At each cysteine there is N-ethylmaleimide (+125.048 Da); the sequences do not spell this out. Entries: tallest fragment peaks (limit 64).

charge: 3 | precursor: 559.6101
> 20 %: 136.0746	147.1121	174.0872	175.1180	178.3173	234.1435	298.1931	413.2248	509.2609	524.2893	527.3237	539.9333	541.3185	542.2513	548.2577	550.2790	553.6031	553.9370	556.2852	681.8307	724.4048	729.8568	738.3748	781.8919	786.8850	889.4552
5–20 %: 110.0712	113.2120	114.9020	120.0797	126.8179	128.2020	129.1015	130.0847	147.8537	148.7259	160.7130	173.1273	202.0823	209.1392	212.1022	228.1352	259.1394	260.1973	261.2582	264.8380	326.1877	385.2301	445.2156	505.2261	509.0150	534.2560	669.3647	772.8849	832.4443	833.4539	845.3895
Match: NSLERMGGYLTNHGK
Estimated probability: 0.99
Molecular formula: C70H113N23O23S | Cleavages seen: 8 of 14 | Neutral mass: 1675.808 Da | Order not fixed by the main ion series: E4-G7, T11-G14
Fragment assignments:
- imm(H), 110.0712
- y1-18, 129.1015
- y1-17, 130.0847
- imm(Y), 136.0746
- y1, 147.1121
- a2, 174.0872
- b2, 202.0823
- y6-18^2, 326.1877
- precursor-18^3, 553.6031
- precursor-17^3, 553.9370
- y5, 556.2852
- y6, 669.3647
- y12^2, 681.8307
- y13-17^2, 729.8568
- y13^2, 738.3748
- y14-18^2, 772.8849
- y14^2, 781.8919
- y7, 832.4443
- b8, 845.3895
- y8, 889.4552

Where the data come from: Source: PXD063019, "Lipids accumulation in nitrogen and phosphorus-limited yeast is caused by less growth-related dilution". The study covers Yarrowia lipolytica and Rhodotorula toruloides. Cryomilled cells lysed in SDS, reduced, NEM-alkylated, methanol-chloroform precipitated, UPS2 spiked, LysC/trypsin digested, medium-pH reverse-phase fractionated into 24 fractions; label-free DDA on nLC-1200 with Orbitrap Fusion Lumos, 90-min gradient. Sample conditions: strain: IFO0880; material: cells; method: label-free data-dependent acquisition, Orbitrap Fusion Lumos. The sample was digested using trypsin. The fragments were produced by HCD.